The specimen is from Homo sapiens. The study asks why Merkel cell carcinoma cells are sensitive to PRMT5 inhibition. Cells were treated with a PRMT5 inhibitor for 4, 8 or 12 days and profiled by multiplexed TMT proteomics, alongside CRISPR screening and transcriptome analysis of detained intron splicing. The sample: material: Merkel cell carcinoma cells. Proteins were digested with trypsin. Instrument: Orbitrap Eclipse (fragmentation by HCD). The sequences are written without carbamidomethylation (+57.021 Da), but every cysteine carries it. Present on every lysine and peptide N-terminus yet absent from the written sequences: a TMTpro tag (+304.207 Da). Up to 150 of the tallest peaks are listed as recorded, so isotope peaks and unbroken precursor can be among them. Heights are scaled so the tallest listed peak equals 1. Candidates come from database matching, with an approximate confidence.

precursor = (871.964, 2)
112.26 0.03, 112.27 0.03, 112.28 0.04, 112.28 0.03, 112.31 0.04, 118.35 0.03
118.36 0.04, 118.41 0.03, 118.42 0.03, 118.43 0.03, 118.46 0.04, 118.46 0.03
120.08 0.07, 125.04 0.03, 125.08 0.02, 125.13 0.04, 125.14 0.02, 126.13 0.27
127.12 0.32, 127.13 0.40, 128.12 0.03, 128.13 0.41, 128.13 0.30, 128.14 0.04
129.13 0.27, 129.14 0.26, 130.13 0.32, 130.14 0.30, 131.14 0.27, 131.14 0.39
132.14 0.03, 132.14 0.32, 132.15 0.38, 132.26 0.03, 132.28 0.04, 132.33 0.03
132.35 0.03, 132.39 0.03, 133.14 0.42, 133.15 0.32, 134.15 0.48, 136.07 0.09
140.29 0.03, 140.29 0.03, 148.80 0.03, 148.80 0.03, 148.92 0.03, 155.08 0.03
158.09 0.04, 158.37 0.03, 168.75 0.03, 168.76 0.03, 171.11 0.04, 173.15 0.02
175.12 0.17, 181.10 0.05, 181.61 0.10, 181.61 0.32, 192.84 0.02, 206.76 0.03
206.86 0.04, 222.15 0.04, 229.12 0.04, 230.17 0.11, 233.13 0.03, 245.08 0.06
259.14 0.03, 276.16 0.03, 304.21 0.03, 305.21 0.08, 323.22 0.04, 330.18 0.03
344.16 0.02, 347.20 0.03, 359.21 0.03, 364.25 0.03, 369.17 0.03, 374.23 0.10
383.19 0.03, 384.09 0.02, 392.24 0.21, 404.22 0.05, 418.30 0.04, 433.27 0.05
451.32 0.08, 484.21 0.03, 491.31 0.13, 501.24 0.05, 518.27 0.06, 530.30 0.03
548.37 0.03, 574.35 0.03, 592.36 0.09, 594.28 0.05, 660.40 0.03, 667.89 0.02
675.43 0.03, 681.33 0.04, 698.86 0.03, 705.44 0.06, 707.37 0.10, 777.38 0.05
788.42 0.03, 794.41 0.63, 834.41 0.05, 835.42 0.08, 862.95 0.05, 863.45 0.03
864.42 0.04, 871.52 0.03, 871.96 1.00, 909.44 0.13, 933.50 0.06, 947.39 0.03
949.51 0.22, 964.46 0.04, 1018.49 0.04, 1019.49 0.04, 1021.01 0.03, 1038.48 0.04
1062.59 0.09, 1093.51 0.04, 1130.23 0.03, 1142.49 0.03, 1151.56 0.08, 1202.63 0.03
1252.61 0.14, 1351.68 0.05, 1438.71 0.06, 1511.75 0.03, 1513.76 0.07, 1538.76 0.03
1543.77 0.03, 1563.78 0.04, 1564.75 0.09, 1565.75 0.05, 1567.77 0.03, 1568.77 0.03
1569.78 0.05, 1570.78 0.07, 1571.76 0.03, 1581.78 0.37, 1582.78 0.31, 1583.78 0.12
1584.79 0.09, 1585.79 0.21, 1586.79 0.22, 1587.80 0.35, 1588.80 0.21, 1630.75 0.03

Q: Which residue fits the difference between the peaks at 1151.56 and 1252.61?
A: Difference 101.05, in line with threonine (T) (residue mass 101.05).

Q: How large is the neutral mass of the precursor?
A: In daltons, 1741.913, from (m/z − 1.00728) × 2.

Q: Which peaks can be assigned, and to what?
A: 175.12 is y(1) +R; 276.16 is y(2) +T; 347.20 is y(3) +A; 404.22 is y(4) +G; 518.27 is y(5) +N; 681.33 is y(6) +Y; 794.41 is y(7) +L; 909.44 is y(8) +D; 1038.48 is y(9) +E; 1151.56 is y(10) +L; 1252.61 is y(11) +T; 1351.68 is y(12) +V; 392.24 is b(1) +S; 491.31 is b(2) +V; 592.36 is b(3) +T; 705.44 is b(4) +L; 949.51 is b(6) +ED; 1062.59 is b(7) +L; 158.09 is y(1)-NH3; 259.14 is y(2)-NH3; 330.18 is y(3)-NH3; 501.24 is y(5)-NH3; 777.38 is y(7)-NH3; 574.35 is b(3)-H2O; 364.25 is a(1); 862.95 is p-H2O^2; 871.96 is p^2; 344.16 is internal-NGAT; 136.07 is imm(Y); 305.21 is tag ion; 126.13 is reporter; 127.12 is reporter; 127.13 is reporter; 128.12 is reporter; 128.13 is reporter; 128.13 is reporter; 128.14 is reporter; 129.13 is reporter; 129.14 is reporter; 130.13 is reporter; 130.14 is reporter; 131.14 is reporter; 131.14 is reporter; 132.14 is reporter; 132.14 is reporter; 132.15 is reporter; 133.14 is reporter; 133.15 is reporter; 134.15 is reporter

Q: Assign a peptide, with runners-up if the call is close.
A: SVTLEDLYNGATR, high, 99%

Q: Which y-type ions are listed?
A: y1, y2, y3, y4, y5, y6, y7, y8, y9, y10, y11 and y12.

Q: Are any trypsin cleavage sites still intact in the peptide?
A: Missed cleavages: none.

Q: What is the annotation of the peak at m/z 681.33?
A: Ion y(6) is the peak at m/z 681.33: the last 6 residues (YNGATR), charge 1+.

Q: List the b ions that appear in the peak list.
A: b1, b2, b3, b4, b6 and b7.